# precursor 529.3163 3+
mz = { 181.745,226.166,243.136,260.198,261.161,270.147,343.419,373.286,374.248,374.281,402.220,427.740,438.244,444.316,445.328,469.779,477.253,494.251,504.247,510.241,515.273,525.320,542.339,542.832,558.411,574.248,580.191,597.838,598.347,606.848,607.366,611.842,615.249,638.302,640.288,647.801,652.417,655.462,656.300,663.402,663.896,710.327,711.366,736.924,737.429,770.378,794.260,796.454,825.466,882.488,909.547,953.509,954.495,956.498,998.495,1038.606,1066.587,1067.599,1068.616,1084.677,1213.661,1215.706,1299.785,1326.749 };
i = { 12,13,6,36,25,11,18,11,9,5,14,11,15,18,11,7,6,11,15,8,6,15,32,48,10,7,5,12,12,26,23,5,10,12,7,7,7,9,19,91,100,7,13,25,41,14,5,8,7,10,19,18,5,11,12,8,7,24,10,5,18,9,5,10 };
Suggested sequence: LFLEPSRADIALLK
Conf.: secure
PTMs: none
Theoretical neutral mass: 1584.9239 Da
Precursor error: +2.0 ppm
Backbone bonds with an ion: 8 of 13
Fragment annotation: 260.198 -> y2, 261.161 -> b2, 373.286 -> y3, 374.248 -> b3, 444.316 -> y4, 515.273 -> b9²⁺, 542.339 -> y10²⁺, 597.838 -> y11-H2O²⁺, 598.347 -> y11-NH3²⁺, 606.848 -> y11²⁺, 663.402 -> y12²⁺, 736.924 -> y13²⁺, 737.429 -> y13²⁺ M+1, 825.466 -> b7-H2O, 1213.661 -> b11, 1326.749 -> b12

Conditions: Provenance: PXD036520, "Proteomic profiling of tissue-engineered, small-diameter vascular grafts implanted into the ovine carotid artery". Organism: Ovis aries. The peptides result from digestion with trypsin. Source instrument: timsTOF Pro.